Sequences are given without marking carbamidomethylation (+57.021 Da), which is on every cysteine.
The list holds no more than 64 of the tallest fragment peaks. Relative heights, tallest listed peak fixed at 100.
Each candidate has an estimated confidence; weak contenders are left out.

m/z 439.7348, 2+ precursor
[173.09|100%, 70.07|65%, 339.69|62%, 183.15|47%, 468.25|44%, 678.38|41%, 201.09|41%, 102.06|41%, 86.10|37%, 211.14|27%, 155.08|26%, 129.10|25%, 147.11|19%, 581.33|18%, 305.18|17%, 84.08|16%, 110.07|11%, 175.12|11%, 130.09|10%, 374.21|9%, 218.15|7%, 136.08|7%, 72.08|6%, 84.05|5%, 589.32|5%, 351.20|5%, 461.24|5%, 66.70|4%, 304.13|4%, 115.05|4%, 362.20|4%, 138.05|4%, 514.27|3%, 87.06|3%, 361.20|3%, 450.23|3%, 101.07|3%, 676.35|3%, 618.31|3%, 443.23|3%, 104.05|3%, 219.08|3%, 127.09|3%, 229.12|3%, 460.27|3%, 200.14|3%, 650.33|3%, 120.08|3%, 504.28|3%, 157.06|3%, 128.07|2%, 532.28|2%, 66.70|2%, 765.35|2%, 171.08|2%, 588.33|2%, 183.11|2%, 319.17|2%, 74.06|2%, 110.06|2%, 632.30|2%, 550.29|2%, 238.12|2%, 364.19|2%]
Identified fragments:
147.11: y1
218.15: y2
305.18: y3
468.25: y4
581.33: y5
678.38: y6
339.69: y6(2+)
201.09: b2
129.10: y1-H2O
130.09: y1-NH3
200.14: y2-H2O
450.23: y4-H2O
173.09: a2
183.15: internal PI-CO
211.14: internal PI
364.19: internal IYS
374.21: internal PIY
532.28: internal PIYSA
70.07: imm P
84.05: imm E-H2O
84.08: imm K-NH3
86.10: imm L/I
102.06: imm E
136.08: imm Y
Best match: AEPIYSAK [99%]
Elemental formula: C40H63N9O13; From protein: DUF1302 domain-containing protein (MXAN_2659, Q1D8Z5); Taxon: Myxococcus xanthus; Order not fixed by the main ion series: A1-E2

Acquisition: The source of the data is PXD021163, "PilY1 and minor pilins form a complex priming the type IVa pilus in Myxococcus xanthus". The sample originates from Myxococcus xanthus DK 1622. The sample: strain: DK1622 derivative. Enzyme: trypsin. Instrument | Q Exactive.